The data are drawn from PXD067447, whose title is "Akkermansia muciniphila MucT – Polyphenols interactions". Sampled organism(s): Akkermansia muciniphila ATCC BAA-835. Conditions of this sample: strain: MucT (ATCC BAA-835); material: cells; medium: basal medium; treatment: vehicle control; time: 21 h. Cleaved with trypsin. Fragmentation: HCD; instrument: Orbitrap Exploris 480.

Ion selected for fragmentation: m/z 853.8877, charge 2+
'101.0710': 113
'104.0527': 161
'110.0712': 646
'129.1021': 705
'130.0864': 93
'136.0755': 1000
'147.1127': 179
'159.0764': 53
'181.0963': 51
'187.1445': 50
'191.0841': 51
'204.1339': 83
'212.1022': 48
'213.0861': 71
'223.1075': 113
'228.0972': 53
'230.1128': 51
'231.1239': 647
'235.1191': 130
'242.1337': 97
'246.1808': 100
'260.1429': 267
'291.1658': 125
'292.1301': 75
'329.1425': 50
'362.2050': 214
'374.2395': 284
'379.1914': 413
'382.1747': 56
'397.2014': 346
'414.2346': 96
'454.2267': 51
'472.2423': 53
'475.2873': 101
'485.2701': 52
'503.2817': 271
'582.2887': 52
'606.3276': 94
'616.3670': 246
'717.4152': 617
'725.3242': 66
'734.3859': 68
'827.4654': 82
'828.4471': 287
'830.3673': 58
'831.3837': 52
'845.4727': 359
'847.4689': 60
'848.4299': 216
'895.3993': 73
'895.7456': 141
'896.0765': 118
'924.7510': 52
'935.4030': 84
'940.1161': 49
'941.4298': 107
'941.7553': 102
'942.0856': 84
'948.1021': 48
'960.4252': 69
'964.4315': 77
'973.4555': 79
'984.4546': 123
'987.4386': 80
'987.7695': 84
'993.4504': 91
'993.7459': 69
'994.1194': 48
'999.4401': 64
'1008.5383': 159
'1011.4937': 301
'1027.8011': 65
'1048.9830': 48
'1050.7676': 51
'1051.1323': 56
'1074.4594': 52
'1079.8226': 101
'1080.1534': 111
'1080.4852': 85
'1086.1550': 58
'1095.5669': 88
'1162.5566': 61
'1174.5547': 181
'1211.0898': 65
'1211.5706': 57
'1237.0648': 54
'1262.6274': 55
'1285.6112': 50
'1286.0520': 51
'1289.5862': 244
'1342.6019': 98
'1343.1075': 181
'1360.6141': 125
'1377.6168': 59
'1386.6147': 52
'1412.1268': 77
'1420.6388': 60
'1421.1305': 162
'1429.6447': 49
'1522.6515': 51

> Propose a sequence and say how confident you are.
GTSTADYYNQMIASGK (confidence 0.99)

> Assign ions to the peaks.
136.0755 -> imm Y | 129.1021 -> y_1-H2O | 1011.4937 -> y_9 | 1289.5862 -> y_11 | 848.4299 -> y_8 | 362.2050 -> y_4 | 1174.5547 -> y_10 | 147.1127 -> y_1 | 104.0527 -> imm M | 291.1658 -> y_3 | 1360.6141 -> y_12 | 101.0710 -> imm Q | 475.2873 -> y_5 | 1342.6019 -> y_12-H2O | 606.3276 -> y_6 | 130.0864 -> y_1-NH3 | 204.1339 -> y_2 | 734.3859 -> y_7 | 228.0972 -> b_3-H2O | 159.0764 -> b_2 | 329.1425 -> b_4-H2O

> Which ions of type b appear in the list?
b2.